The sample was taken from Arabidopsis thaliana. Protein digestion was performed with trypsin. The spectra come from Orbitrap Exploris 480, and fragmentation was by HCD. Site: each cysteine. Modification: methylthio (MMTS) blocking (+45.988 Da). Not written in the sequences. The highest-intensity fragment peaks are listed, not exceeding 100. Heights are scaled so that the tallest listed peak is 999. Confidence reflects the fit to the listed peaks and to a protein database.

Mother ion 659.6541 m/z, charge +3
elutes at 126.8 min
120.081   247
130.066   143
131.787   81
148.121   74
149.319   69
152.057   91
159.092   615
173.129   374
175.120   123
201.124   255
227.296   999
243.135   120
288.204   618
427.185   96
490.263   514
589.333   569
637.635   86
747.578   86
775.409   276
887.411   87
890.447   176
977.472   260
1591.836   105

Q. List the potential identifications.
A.
1. SLIEDEAELSDWVSDLR [near certain]

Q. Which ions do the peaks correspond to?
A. Imm-W (159.092), a2 (173.129), y1 (175.120), b2 (201.124), internal IE (243.135), y2 (288.204), y4 (490.263), y5 (589.333), y6 (775.409), b8 (887.411), y7 (890.447), y8 (977.472)

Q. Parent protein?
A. DEAD-box ATP-dependent RNA helicase 26 (RH26, Q9FNM7), residues 84 to 100 (not unique: other genes encoding it, 2).